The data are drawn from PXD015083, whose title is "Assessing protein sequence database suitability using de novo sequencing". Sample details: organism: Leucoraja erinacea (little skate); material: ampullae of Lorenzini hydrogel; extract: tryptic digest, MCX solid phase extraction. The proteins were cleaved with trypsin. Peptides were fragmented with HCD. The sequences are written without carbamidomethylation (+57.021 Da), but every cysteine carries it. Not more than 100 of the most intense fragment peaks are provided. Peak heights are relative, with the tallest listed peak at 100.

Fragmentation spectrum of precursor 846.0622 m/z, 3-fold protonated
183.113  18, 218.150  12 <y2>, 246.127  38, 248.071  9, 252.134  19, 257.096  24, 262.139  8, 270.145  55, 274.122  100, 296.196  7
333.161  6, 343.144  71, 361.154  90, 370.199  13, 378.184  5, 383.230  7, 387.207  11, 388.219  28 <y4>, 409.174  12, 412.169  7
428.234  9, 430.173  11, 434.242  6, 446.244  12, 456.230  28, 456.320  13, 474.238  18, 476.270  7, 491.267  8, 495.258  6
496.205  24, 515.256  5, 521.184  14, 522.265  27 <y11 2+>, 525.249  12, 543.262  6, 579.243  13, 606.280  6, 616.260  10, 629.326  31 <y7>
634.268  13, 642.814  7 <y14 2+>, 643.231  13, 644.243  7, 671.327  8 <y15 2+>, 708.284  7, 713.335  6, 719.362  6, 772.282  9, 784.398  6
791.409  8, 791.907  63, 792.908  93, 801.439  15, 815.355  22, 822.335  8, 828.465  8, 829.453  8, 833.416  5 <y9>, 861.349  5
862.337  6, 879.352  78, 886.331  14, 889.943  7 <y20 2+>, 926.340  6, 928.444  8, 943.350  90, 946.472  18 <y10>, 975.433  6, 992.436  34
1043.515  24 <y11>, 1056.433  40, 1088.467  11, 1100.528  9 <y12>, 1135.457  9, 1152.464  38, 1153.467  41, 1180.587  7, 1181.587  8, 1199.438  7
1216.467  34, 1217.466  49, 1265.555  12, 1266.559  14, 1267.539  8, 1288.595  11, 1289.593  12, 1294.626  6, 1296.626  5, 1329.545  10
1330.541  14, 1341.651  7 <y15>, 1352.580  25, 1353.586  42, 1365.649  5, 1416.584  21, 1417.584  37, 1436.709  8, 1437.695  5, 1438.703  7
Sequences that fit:
#1 GNDGASGAAGPP[+15.9949]GAVGPSGPP[+15.9949]GFP[+15.9949]GAP[+15.9949]GAK (confidence 35%)
Measured neutral mass: 2535.165 Da